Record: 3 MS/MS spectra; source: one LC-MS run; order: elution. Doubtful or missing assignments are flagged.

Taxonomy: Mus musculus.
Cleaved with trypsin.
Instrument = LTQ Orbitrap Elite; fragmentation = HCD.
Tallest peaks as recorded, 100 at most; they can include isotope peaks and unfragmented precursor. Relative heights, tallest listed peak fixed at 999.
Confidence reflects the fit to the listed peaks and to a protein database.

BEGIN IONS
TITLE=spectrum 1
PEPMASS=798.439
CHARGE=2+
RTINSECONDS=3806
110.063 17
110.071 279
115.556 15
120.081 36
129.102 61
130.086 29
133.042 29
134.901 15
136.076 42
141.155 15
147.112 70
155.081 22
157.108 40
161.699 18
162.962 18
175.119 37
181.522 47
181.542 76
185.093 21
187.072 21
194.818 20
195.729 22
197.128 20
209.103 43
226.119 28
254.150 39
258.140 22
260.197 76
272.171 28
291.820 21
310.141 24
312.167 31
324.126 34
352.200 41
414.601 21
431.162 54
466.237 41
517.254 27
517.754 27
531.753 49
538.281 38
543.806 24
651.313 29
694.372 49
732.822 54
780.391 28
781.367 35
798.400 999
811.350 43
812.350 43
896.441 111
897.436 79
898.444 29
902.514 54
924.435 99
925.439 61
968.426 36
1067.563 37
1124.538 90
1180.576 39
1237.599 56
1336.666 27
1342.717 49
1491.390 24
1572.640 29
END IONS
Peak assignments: nothing assigned
Proposed sequence: unassigned

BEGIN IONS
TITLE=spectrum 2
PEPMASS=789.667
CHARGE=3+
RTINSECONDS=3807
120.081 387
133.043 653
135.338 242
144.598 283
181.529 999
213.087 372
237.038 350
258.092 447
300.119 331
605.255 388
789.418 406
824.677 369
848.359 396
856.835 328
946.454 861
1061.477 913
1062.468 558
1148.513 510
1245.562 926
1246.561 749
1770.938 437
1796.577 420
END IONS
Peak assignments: 946.454: y7, 1061.477: y8 +N[Deamidated], 1148.513: y9 +S, 1245.562: y10 +P, 213.087: b2 +DP, 848.359: b7, 258.092: int(PC[Carbamidomethyl]), 300.119: int(PSN[Deamidated]), 120.081: immonium F, 133.043: immonium C(cam), 1246.561: y10 iso1
Proposed sequence: DPC[Carbamidomethyl]LTNFGGC[Carbamidomethyl]PSN[Deamidated]STFC[Carbamidomethyl]LYR (0.90)

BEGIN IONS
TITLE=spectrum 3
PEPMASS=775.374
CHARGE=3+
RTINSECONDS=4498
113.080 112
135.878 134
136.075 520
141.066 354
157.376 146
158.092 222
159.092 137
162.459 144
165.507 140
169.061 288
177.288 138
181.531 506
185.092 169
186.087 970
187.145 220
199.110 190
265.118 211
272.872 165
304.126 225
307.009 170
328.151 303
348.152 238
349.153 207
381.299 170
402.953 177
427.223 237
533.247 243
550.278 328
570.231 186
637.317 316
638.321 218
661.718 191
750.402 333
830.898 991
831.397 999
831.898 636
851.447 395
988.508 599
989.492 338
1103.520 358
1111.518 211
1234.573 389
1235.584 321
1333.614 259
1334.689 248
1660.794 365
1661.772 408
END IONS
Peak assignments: 550.278: y4, 637.317: y5 +S, 750.402: y6 +I, 851.447: y7 +T, 988.508: y8 +H, 1103.520: y9 +D, 1234.573: y10 +M, 1333.614: y11 +V, 1660.794: y14 +PTE, 830.898: y14 2+, 186.087: b2 +AN, 533.247: y4-NH3, 169.061: b2-NH3, 158.092: a2, 185.092: int(SP), 199.110: int(PT), 265.118: int(YT), 328.151: int(PTE), 427.223: int(PTEV), 136.075: immonium Y, 638.321: y5 iso1, 831.397: y14 2+ iso1, 831.898: y14 2+ iso2, 1235.584: y10 iso1
Proposed sequence: ANYTTIPTEVMDHTISPFMR (0.99)